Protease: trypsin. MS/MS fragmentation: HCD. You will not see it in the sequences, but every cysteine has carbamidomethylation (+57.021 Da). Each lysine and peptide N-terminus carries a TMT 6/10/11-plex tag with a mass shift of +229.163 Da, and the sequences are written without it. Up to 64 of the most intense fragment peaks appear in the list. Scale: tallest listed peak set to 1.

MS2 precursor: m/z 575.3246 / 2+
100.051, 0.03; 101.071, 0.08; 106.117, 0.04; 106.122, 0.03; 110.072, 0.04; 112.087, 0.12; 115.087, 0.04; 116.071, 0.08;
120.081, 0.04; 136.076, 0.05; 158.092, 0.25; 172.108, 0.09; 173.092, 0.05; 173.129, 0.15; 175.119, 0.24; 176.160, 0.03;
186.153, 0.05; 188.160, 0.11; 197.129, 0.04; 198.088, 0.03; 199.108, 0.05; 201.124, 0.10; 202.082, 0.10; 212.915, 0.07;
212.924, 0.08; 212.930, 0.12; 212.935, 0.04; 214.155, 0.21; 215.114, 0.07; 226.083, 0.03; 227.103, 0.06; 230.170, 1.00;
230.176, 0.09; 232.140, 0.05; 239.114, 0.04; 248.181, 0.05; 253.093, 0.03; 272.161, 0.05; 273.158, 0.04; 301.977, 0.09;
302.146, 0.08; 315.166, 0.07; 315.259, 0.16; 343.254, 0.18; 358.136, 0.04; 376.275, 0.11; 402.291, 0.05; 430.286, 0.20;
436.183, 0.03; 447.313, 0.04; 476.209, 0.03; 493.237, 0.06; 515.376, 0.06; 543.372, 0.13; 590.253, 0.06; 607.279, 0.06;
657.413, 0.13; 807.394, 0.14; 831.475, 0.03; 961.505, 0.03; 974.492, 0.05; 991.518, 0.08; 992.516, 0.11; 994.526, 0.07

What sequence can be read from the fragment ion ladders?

The precursor, m/z 575.3246 with charge state 2+, has neutral mass 1148.635 Da.

y series, read from the C-terminus, beginning at water plus a proton (19.018):
y1 175.119: +156.101 = R
y2 232.140: +57.021 = G
y ion 493.237: +261.097 = a gap, perhaps C(+57.02) + T, or F + N, or M(+15.99) + N
y ion 607.279: +114.042 = N
y ion 807.394: +200.115 = a gap, perhaps L/I + S, or T + V
Gap from the last y ion to MH+: 342.25 = L/I with the terminal +229.16

b ladder (N-terminus first), start = proton (1.007):
b1 343.254: +342.247 = L/I with the terminal +229.16
b2 430.286: +87.032 = S
b3 543.372: +113.086 = L/I
b4 657.413: +114.041 = N
b6 831.475: +174.062 = a mass that would fit S + S
Mass difference, last b ion to MH+ minus H2O: 300.16 = an open gap

Across the two ladders, b 831.475 to the complement of y 232.140: 87.03 = S

Putting the steps together: LSLN<174.062>SGR. This is not a full sequence. Mass does not tell L from I, so L stands for either.

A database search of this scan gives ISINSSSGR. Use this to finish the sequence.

SS weighs 174.064, for the gap of 174.062.
Its calculated mass is 1148.635 Da, and the precursor gives 1148.635.

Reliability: 99%
Marked peaks: 112.087 (Imm-R-NH3); 158.092 (y1-NH3); 175.119 (y1); 215.114 (y2-NH3); 230.170 (whole tag); 232.140 (y2); 302.146 (y3-NH3); 315.166 (SIN internal); 315.259 (a1); 343.254 (b1); 402.291 (a2); 430.286 (b2); 476.209 (y5-NH3); 493.237 (y5); 515.376 (a3); 543.372 (b3); 590.253 (y6-NH3); 607.279 (y6); 657.413 (b4); 807.394 (y8); 831.475 (b6)